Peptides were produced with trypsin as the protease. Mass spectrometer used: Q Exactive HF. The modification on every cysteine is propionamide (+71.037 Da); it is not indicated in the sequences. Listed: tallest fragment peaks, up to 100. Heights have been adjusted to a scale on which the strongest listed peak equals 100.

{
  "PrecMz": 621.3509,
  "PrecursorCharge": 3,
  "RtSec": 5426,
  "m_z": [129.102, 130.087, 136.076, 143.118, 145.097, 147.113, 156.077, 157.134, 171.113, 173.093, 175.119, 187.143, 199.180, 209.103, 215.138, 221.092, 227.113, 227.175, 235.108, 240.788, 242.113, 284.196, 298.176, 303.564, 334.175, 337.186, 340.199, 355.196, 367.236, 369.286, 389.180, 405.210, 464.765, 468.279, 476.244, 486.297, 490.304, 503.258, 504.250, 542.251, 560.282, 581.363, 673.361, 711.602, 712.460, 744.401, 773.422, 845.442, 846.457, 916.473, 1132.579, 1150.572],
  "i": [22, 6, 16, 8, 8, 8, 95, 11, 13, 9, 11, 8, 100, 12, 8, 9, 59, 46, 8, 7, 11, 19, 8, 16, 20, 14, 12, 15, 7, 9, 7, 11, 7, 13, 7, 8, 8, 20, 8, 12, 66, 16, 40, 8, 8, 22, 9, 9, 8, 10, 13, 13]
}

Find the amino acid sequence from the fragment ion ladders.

With a charge of 3+, the precursor at m/z 621.3509 amounts to 1861.031 Da as a neutral molecule.

y ladder, starting at 19.018 for water plus a proton, read from the C-terminus:
y1 156.077: +137.059 = H
y2 227.113: +71.036 = A
y3 340.199: +113.086 = L/I
y4 503.258: +163.059 = Y
y5 560.282: +57.024 = G
y6 673.361: +113.079 = L/I
y7 744.401: +71.040 = A
y8 845.442: +101.041 = T
y9 916.473: +71.031 = A
y11 1150.572: +234.099 = perhaps A + Y, or F + S, or H + P (order unknown)
Remainder from the last y ion to MH+: 711.47 = residues not identified by this step

In the b series, reading runs from the N-terminus and begins at a proton (1.007):
b2 227.175: +226.168 = possibly L/I + L/I
b3 284.196: +57.021 = G
b ion 712.460: +428.264 = residues not identified by this step

Result: [226.168]G[428.264][234.099]ATALGYLAH, incomplete where a mass is shown. L is written for L/I.

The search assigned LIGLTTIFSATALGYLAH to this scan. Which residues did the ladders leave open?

The gap of 226.168 is LI, calculated 226.168.
The gap of 428.264 is LTTI, calculated 428.263.
The gap of 234.099 is FS, calculated 234.100.
Whole peptide: calculated 1861.035 Da, measured 1861.031.

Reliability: 99%
Peak annotations:
136.076 → Imm-Y
143.118 → internal-IG-28
145.097 → internal-AT-28
156.077 → y1
171.113 → internal-IG
173.093 → internal-AT
187.143 → internal-LT-28
199.180 → a2
209.103 → y2-18
215.138 → internal-LT
221.092 → internal-GY
227.113 → y2
227.175 → b2
235.108 → internal-FS
284.196 → b3
334.175 → internal-LGY
337.186 → y6(2+)
340.199 → y3
405.210 → internal-ALGY
503.258 → y4
560.282 → y5
581.363 → b6-18
673.361 → y6
712.460 → b7
744.401 → y7
845.442 → y8
916.473 → y9
1132.579 → y11-18
1150.572 → y11